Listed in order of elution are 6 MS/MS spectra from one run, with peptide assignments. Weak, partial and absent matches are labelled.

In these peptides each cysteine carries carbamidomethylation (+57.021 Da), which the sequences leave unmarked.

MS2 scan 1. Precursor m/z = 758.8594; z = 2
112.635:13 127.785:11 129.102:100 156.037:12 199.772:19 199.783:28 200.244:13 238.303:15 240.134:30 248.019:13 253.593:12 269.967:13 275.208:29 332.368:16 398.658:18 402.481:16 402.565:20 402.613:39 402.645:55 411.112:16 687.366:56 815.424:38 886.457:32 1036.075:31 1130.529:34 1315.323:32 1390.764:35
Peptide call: EKEEDAGAPAEDKK
Match confidence: strong
Not ruled out: nothing close
Mods: none
Theoretical neutral mass: 1515.7053 Da
Share of listed intensity explained: 43%
Annotation: 129.102 y1-H2O | 240.134 b2-H2O | 275.208 y2 | 687.366 y6 | 815.424 y8 | 886.457 y9 | 1130.529 y11

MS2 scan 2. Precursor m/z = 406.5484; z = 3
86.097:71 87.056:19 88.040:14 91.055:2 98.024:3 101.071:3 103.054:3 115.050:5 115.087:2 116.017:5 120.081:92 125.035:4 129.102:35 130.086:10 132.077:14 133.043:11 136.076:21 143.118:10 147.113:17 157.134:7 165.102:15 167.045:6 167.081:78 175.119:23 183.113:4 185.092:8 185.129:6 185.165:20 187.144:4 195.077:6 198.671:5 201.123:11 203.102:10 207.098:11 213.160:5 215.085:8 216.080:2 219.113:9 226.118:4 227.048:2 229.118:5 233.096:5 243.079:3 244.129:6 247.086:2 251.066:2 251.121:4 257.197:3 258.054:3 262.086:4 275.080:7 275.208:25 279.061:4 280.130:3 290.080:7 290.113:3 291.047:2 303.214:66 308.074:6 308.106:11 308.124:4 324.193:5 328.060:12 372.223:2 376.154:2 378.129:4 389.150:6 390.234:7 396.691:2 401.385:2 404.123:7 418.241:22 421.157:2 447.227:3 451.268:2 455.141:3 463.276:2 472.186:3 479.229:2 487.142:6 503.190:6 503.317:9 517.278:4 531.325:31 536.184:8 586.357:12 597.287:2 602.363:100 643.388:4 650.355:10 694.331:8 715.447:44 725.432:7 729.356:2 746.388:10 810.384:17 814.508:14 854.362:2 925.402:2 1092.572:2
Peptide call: NCEVIALDKR
Match confidence: very strong
Not ruled out: nothing close
Mods: only the fixed ones
Theoretical neutral mass: 1216.6234 Da
Share of listed intensity explained: 39%
Annotation: 86.097 imm L/I | 87.056 a1 | 88.040 imm D | 133.043 imm C(cam) | 175.119 y1 | 247.086 a2 | 258.054 b2-NH3 | 275.080 b2 | 303.214 y2 | 389.150 int CEV | 404.123 b3 | 418.241 y3 | 463.276 y8-H2O^2 | 503.190 b4 | 531.325 y4 | 602.363 y5 | 715.447 y6 | 814.508 y7
Probable co-eluting peptide: EMFCM[Oxidation]IDKK, charge 3, m/z 406.52; its peaks: 147.113 y1 | 275.208 y2 | 390.234 y3 | 503.317 y4 | 650.355 y5 | 810.384 y6

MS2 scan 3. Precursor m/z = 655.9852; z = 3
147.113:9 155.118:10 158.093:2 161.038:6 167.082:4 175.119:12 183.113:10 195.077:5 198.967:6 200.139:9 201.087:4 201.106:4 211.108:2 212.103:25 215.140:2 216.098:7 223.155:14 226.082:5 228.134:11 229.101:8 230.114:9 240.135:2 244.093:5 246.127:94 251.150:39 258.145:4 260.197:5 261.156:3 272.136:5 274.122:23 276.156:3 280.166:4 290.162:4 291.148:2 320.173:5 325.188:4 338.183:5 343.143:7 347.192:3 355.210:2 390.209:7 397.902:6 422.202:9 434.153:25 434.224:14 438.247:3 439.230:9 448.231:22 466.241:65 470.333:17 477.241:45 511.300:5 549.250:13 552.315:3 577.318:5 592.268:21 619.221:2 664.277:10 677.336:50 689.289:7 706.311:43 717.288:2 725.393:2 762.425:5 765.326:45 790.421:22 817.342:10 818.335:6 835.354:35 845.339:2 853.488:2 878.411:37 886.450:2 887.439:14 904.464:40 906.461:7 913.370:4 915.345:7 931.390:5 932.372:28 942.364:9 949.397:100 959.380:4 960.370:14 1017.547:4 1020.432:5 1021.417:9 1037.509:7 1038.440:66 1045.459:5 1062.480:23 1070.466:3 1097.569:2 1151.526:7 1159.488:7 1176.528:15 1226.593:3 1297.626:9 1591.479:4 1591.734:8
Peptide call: HLSQPNLNINENDSTNR
Match confidence: very strong
Not ruled out: nothing close
Mods: none
Theoretical neutral mass: 1964.9300 Da
Share of listed intensity explained: 55%
Annotation: 158.093 y1-NH3 | 175.119 y1 | 200.139 int NL-CO | 212.103 int PN | 216.098 int SQ | 223.155 a2 | 226.082 int NE-H2O | 228.134 int NL | 244.093 int NE | 251.150 b2 | 272.136 y2-NH3 | 320.173 b3-H2O | 325.188 int PNL | 338.183 b3 | 390.209 y3 | 438.247 a4 | 439.230 int PNLN | 448.231 b4-H2O | 466.241 b4 | 477.241 y4 | 552.315 int PNLNI | 592.268 y5 | 677.336 b6 | 689.289 y6-NH3 | 706.311 y6 | 762.425 a7 | 790.421 b7 | 817.342 y7-H2O | 818.335 y7-NH3 | 835.354 y7 | 886.450 b8-H2O | 887.439 b8-NH3 | 904.464 b8 | 931.390 y8-H2O | 932.372 y8-NH3 | 949.397 y8 | 1017.547 b9 | 1045.459 y9-NH3 | 1062.480 y9 | 1159.488 y10-NH3 | 1176.528 y10

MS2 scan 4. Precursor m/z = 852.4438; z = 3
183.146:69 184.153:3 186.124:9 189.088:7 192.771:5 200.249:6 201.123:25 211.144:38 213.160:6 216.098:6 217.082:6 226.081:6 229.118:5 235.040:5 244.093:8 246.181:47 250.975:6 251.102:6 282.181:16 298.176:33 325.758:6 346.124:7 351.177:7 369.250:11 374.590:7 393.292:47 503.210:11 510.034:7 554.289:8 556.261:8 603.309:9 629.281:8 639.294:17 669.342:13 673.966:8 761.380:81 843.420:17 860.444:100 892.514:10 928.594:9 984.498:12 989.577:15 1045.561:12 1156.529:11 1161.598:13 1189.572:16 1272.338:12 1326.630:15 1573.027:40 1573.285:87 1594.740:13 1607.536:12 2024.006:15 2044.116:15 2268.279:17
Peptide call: ALPLSEELAKDIDDGKVSANQDVK
Match confidence: strong
Not ruled out: nothing close
Mods: none
Theoretical neutral mass: 2554.3126 Da
Share of listed intensity explained: 34%
Annotation: 246.181 y2 | 282.181 b3 | 298.176 int PLS | 346.124 int SEE | 556.261 int PLSEE | 603.309 y5 | 669.342 int PLSEEL | 761.380 y7 | 843.420 y8-NH3 | 860.444 y8 | 1045.561 y10

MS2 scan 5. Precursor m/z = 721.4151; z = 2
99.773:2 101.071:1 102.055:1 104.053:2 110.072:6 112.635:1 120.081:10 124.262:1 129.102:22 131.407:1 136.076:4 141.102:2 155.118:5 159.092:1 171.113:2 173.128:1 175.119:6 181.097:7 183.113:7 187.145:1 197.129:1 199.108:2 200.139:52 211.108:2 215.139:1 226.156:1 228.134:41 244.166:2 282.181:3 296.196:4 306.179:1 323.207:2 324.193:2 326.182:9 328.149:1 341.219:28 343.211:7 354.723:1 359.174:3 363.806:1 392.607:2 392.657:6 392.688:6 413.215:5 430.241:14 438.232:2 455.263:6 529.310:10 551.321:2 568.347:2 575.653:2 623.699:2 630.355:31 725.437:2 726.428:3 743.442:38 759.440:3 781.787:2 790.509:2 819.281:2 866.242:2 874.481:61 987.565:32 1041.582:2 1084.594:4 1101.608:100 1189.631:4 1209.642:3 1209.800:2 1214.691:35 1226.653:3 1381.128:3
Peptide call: NLINLMLTVSPAR
Match confidence: very strong
Not ruled out: nothing close
Mods: none
Theoretical neutral mass: 1440.8123 Da
Share of listed intensity explained: 78%
Annotation: 104.053 imm M | 175.119 y1 | 187.145 int LT-CO | 197.129 int LT-H2O | 200.139 a2 | 211.108 b2-NH3 | 215.139 int LT | 228.134 b2 | 323.207 b3-H2O | 324.193 b3-NH3 | 326.182 y3-NH3 | 341.219 b3 | 343.211 y3 | 359.174 int NLM | 413.215 y4-NH3 | 430.241 y4 | 438.232 b4-NH3 | 455.263 b4 | 529.310 y5 | 551.321 b5-NH3 | 568.347 b5 | 630.355 y6 | 725.437 y7-H2O | 743.442 y7 | 874.481 y8 | 987.565 y9 | 1101.608 y10 | 1214.691 y11

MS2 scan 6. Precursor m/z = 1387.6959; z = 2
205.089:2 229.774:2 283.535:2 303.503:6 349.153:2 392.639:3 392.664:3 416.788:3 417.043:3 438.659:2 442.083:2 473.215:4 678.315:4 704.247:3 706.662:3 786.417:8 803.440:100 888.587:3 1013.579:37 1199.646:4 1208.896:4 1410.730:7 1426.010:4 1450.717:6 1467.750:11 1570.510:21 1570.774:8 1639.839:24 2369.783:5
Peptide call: TESFNVGWTIATGPDGQPIPFNNLAK
Match confidence: weak
Not ruled out: nothing close
Annotation: 473.215 int PFNN | 678.315 b6 | 786.417 y7-NH3 | 803.440 y7 | 1013.579 y9 | 1410.730 y13 | 1450.717 y14-NH3 | 1467.750 y14 | 1639.839 y16

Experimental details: Sample origin: Schistosoma mansoni. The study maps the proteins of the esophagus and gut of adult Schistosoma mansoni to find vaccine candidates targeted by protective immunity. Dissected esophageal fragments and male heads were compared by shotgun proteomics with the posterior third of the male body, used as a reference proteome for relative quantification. Adult worms perfused from mice at 45 days, fixed in RNAlater, microdissected; sonicated, RapiGest denaturation, reduction/alkylation, trypsin digestion; nano-LC-MS/MS DDA on Q Exactive HF, Orbitrap Fusion (CID/HCD) or Q Exactive (geLC). Conditions of this sample: material: esophageal fragment; time: adult, 45 days after mouse infection. The sample was digested using trypsin.